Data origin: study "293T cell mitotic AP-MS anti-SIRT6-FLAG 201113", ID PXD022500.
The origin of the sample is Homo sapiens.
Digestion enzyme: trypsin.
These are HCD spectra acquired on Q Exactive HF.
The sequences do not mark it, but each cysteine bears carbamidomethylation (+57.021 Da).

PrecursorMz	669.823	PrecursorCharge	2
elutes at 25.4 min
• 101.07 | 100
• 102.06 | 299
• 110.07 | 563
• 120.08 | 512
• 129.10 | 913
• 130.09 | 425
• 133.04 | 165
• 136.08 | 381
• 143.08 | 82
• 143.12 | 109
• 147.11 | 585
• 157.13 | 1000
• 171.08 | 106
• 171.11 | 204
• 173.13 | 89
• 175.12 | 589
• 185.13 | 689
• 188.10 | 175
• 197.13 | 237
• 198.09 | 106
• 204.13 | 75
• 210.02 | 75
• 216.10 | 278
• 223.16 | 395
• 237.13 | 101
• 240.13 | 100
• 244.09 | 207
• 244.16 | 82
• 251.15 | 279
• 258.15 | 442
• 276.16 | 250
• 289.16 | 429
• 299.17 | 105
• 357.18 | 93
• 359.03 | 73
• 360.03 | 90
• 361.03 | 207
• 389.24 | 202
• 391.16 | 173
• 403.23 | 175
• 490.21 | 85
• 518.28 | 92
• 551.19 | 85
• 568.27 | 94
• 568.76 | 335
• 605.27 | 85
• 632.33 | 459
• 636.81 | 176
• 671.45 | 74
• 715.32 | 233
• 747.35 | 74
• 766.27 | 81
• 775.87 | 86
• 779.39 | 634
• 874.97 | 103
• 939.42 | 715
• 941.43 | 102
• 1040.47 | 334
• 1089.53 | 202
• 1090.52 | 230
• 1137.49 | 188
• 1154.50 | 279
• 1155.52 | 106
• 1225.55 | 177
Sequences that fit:
1. LANTCFNEIEK: 99%
Molecular formula: C57H91N15O20S
Calculated monoisotopic mass: 1337.6286 Da
Intensity explained: 61%
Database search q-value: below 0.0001
Protein match: ADP-ribosylation factor GTPase-activating protein 3 (ARFGAP3, Q9NP61)
Position in protein: 237-247
Taxon: Homo sapiens
Identified fragments: 102.06 is immonium E | 120.08 is immonium F | 129.10 is y1-H2O+ | 130.09 is y1-NH3+ | 133.04 is immonium C(cam) | 147.11 is y1+ | 157.13 is a2+ | 185.13 is b2+ | 188.10 is internal NT-CO | 198.09 is internal NT-H2O | 216.10 is internal NT | 244.09 is internal NE | 258.15 is y2-H2O+ | 276.16 is y2+ | 299.17 is b3+ | 357.18 is internal NEI | 389.24 is y3+ | 391.16 is internal FNE | 518.28 is y4+ | 551.19 is internal CFNE | 568.76 is y9-H2O++ | 632.33 is y5+ | 779.39 is y6+ | 939.42 is y7+ | 1040.47 is y8+ | 1137.49 is y9-NH3+ | 1154.50 is y9+ | 1225.55 is y10+